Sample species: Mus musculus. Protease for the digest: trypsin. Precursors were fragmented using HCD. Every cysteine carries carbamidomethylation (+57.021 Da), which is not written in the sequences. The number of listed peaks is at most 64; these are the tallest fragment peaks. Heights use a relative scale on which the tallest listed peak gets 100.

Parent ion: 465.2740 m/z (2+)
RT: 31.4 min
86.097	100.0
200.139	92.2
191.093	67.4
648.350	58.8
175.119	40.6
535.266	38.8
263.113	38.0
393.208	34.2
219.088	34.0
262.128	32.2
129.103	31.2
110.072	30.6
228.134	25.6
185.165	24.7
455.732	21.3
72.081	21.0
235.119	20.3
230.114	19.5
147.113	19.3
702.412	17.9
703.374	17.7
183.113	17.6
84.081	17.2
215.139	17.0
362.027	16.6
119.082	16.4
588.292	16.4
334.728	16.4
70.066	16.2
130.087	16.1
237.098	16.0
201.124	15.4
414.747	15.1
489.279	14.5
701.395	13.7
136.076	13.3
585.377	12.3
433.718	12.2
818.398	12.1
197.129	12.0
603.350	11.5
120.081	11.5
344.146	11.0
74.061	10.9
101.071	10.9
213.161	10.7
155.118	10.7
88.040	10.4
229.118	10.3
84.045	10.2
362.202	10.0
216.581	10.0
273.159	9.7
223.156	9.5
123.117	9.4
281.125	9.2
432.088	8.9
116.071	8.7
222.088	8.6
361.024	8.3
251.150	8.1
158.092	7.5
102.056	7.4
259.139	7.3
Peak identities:
147.113,y1+
362.202,y3+
603.350,y5+
702.412,y6+
228.134,b2+
129.103,y1-H2O+
130.087,y1-NH3+
200.139,a2+
72.081,immonium V
74.061,immonium T
84.045,immonium Q-NH3
84.081,immonium K-NH3
86.097,immonium L/I
101.071,immonium Q
Putative peptide: NIVLQTNK
Estimated confidence: 95%
Elemental formula: C40H72N12O13
Bonds covered: 4 of 7
Organism: Mus musculus
Order taken from the database: N1-I2, L4-Q5, T6-N7